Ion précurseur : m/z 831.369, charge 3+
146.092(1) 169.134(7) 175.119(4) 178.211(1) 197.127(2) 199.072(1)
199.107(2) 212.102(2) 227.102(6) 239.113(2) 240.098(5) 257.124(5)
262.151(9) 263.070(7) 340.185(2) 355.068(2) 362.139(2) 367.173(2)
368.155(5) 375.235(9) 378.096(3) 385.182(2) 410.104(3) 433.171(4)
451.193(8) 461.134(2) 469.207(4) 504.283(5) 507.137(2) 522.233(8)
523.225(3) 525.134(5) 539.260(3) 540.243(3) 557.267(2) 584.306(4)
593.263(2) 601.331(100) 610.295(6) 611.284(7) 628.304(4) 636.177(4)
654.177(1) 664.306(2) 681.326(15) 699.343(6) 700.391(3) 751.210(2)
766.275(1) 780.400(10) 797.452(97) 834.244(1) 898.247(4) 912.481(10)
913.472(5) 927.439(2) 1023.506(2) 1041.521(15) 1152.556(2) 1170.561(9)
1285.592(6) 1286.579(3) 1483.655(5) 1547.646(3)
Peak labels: y1 +R = 175.119 | y2 +S = 262.151 | y3 +I = 375.235 | y4 +E = 504.283 | y5 +P = 601.331 | y6 +V = 700.391 | y7 +P = 797.452 | y8 +D = 912.481 | y9 +E = 1041.521 | y10 +E = 1170.561 | y11 +D = 1285.592 | y13 +DM[Oxidation] = 1547.646 | b2 +QQ = 257.124 | b3 +Q = 385.182 | b5 +TA = 557.267 | b6 +A = 628.304 | b7 +A = 699.343 | y5-NH3 = 584.306 | y9-H2O = 1023.506 | y10-H2O = 1152.556 | y13-CH4SO = 1483.655 | b2-H2O = 239.113 | b2-NH3 = 240.098 | b3-H2O = 367.173 | b3-NH3 = 368.155 | b4-NH3 = 469.207 | b5-H2O = 539.260 | b5-NH3 = 540.243 | b6-H2O = 610.295 | b6-NH3 = 611.284 | b7-H2O = 681.326 | b8-H2O = 780.400 | b9-H2O = 927.439 | PV-CO internal = 169.134 | PV internal = 197.127 | PE-CO internal = 199.107 | PE internal = 227.102 | M[Oxidation]D internal = 263.070 | PEI internal = 340.185 | VM[Oxidation]D internal = 362.139 | DM[Oxidation]D internal = 378.096 | M[Oxidation]DM[Oxidation] internal = 410.104 | DM[Oxidation]DE internal = 507.137 | M[Oxidation]DM[Oxidation]D internal = 525.134
Top candidate: QQQTAAAVM[Oxidation]DM[Oxidation]DEEDPVPEISR (near certain, 99%)
PTMs: oxidation on M9 and oxidation on M11 | Chemical formula: C100H162N28O42S2 | Intensity explained: 88% | Cleavages seen: 17 of 21 | Observed mass: 2491.085 Da

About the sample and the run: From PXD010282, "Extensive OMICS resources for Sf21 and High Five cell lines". Species listed for the study: Spodoptera frugiperda and Trichoplusia ni. Experimental condition: strain: High Five; material: cells; extract: tryptic peptides, high pH reversed-phase prefractionated; method: MaxQuant Andromeda peak list, HCD FTMS. The protease here was trypsin. The peak lists were processed by MaxQuant, which moves fragments of known charge to their 1+ m/z.